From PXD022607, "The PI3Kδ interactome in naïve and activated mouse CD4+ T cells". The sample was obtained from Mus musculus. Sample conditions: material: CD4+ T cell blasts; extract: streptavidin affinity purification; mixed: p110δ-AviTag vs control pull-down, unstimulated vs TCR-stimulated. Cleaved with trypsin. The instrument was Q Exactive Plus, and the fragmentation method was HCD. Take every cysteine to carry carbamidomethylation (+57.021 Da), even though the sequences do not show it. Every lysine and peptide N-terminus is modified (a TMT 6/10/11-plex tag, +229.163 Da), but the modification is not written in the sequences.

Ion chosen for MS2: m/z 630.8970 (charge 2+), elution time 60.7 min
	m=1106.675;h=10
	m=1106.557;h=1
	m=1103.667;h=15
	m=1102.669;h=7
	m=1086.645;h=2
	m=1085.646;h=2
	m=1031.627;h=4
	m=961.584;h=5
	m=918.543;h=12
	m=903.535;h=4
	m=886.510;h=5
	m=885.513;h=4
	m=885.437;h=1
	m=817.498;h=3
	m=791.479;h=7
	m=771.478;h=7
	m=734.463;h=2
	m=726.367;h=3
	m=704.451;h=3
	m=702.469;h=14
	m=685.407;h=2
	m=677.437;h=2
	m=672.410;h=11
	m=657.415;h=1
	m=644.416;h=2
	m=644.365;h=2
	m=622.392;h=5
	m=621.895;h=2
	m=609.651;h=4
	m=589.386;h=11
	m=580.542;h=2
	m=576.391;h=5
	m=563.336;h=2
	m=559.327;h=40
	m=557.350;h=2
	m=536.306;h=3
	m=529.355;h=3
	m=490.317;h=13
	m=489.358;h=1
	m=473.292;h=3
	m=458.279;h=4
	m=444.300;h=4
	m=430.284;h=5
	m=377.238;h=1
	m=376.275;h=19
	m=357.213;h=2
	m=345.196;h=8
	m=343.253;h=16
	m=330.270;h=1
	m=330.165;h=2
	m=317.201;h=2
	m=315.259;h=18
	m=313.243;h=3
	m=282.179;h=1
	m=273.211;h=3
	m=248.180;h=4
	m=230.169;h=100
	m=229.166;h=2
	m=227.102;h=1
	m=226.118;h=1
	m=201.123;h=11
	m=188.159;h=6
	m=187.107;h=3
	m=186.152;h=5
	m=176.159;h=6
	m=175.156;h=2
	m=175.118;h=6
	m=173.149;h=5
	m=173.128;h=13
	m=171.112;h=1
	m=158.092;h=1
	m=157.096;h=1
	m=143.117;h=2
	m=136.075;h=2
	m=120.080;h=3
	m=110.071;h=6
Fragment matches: y1 (376.275), y2 (490.317), y3 (589.386), y4 (702.469), y5 (817.498), y6 (918.543), b1 (343.253), b2 (444.300), b3 (559.327), b4 (672.410), b5 (771.478), b6 (885.513), y2-NH3 (473.292), a1 (315.259), a4 (644.416), precursor-H2O²⁺ (621.895), int TDI (330.165), cleaved tag (230.169)
Best candidate: ITDIVNK (very strong, 99%)
PTMs: only the fixed ones; Formula: C51[13C]8H103N11[15N]2O16; Share of listed intensity explained: 57%; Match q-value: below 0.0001; From protein: Ral GTPase-activating protein subunit beta (Ralgapb, Q8BQZ4); Location: 1453-1459; Protein's organism: Mus musculus; Observed mass: 1259.779 Da; Order taken from the database: none